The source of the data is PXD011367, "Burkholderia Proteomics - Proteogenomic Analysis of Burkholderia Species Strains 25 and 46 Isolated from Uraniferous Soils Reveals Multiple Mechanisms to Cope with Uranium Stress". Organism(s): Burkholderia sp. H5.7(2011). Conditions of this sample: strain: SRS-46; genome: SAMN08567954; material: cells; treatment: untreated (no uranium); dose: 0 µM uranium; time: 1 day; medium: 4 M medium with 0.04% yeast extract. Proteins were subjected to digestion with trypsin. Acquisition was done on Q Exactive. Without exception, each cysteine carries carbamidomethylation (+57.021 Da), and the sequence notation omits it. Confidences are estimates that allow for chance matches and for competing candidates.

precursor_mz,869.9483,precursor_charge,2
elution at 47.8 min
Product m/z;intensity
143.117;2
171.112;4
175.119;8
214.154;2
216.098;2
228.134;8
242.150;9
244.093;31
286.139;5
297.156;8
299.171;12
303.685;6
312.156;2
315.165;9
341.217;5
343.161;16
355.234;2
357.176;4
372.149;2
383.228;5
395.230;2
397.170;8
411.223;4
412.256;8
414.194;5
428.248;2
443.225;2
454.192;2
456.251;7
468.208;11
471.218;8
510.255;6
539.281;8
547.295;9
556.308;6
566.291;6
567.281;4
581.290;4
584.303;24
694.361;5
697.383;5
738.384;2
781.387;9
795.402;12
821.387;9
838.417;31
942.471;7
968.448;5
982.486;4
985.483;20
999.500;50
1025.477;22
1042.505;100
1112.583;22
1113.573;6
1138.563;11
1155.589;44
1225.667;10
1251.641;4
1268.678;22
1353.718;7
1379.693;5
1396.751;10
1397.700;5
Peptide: GDAVQLIGFGSFGSGK(carb)R
Confidence: probable
Share of listed intensity explained: 68% | Backbone bonds with an ion: 11 of 16 | Protein match: Bacterial DNA-binding family protein (hupB, A0A081V8L5) | Protein positions: 39-55 | Residues the ladder does not order: G1-A3, G13-K16
Labelled peaks: 175.119 is y1, 547.295 is y5, 694.361 is y6, 781.387 is y7, 838.417 is y8, 985.483 is y9, 1042.505 is y10, 1155.589 is y11, 1268.678 is y12, 244.093 is b3, 343.161 is b4, 471.218 is b5, 584.303 is b6, 697.383 is b7, 821.387 is y8-NH3, 968.448 is y9-NH3, 1025.477 is y10-NH3, 1138.563 is y11-NH3, 1251.641 is y12-NH3, 1379.693 is y13-NH3, 454.192 is b5-NH3, 566.291 is b6-H2O, 567.281 is b6-NH3, 216.098 is a3, 315.165 is a4, 443.225 is a5, 556.308 is a6, 143.117 is internal AV-CO, 171.112 is internal AV, 214.154 is internal QL-CO, 228.134 is internal VQ, 242.150 is internal QL, 286.139 is internal DAV, 299.171 is internal AVQ, 341.217 is internal VQL, 355.234 is internal QLI, 412.256 is internal AVQL